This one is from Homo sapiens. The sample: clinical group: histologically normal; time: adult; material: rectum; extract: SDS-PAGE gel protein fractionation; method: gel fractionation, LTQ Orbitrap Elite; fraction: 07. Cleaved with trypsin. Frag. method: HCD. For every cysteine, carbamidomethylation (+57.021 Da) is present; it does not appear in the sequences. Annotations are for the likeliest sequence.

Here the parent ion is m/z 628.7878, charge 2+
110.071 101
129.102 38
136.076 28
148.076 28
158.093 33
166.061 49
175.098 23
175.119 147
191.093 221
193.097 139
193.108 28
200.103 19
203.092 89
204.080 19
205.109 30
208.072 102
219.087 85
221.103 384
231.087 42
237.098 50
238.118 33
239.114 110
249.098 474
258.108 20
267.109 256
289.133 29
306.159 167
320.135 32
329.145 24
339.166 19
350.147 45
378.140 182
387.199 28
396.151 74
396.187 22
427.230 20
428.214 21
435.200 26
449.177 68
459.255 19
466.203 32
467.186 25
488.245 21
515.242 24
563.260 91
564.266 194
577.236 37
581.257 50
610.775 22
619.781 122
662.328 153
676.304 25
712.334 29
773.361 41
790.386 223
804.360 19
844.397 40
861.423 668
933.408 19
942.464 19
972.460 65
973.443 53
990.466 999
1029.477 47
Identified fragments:
| m/z | ion |
|---|---|
| 175.119 | y1 +R |
| 306.159 | y2 +M |
| 435.200 | y3 +E |
| 563.260 | y4 +Q |
| 662.328 | y5 +V |
| 790.386 | y6 +Q |
| 861.423 | y7 +A |
| 990.466 | y8 +E |
| 564.266 | y9++ +H |
| 267.109 | b2 +(+42.01)-SH |
| 396.151 | b3 +E |
| 467.186 | b4 +A |
| 158.093 | y1-NH3 |
| 289.133 | y2-NH3 |
| 773.361 | y6-NH3 |
| 844.397 | y7-NH3 |
| 972.460 | y8-H2O |
| 973.443 | y8-NH3 |
| 249.098 | b2-H2O |
| 378.140 | b3-H2O |
| 449.177 | b4-H2O |
| 577.236 | b5-H2O |
| 676.304 | b6-H2O |
| 804.360 | b7-H2O |
| 933.408 | b8-H2O |
| 239.114 | a2 |
| 619.781 | parent-H2O++ |
| 200.103 | internal-AQ |
| 258.108 | internal-QE |
| 329.145 | internal-EAQ |
| 427.230 | internal-AQVQ |
| 428.214 | internal-EAQV |
| 466.203 | internal-HEAQ |
| 110.071 | imm H |
Putative peptide: (+42.01)-SHEAQVQEMR (almost certain, 99%)
PTMs: acetylation on the N-terminus; Chemical formula: C50H81N17O19S; Matched intensity: 72%; Protein match: Myosin-11 (MYH11, P35749); Location: 1189-1198; Taxon: Homo sapiens; Precursor neutral mass: 1255.561 Da; Order not shown by the fragments: none